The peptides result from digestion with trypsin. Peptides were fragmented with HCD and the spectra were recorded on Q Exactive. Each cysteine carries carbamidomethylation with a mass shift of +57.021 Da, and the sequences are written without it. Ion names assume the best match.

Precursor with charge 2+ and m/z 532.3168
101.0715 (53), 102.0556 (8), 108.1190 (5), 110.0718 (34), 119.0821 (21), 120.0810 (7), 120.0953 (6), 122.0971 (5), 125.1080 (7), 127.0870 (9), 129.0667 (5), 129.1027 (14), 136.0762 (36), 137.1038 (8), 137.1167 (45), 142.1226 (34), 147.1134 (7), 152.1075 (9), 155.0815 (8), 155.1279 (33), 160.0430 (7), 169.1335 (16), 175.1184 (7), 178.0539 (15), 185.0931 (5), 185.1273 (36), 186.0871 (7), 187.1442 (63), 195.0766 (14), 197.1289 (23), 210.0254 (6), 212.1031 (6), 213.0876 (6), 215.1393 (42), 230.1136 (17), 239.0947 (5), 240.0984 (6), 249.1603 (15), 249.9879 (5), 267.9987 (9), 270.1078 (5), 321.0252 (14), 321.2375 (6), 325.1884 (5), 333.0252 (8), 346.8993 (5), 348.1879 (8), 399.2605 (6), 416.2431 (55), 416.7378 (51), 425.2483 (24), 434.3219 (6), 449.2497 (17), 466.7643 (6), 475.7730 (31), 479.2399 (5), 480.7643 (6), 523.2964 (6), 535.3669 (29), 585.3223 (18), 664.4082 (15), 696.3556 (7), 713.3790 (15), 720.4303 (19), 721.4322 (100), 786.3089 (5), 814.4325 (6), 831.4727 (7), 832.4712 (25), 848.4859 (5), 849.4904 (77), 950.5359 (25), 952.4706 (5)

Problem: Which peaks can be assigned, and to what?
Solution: 155.1279 is y1, 321.2375 is y2, 434.3219 is y3, 535.3669 is y4, 664.4082 is y5, 721.4322 is y6, 849.4904 is y7, 425.2483 is y7²⁺, 950.5359 is y8, 475.7730 is y8²⁺, 215.1393 is b2, 137.1167 is y1-H2O, 831.4727 is y7-H2O, 832.4712 is y7-NH3, 416.2431 is y7-H2O²⁺, 416.7378 is y7-NH3²⁺, 466.7643 is y8-H2O²⁺, 197.1289 is b2-H2O, 325.1884 is b3-H2O, 187.1442 is a2, 186.0871 is QG internal, 212.1031 is TQ-H2O internal, 230.1136 is TQ internal, 101.0715 is imm. Q, 102.0556 is imm. E

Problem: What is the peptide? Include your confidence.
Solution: LTQGETLR[+10.0083]K[+8.0142]
Match confidence: 99%

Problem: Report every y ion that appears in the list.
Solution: y1, y2, y3, y4, y5, y6, y7 and y8.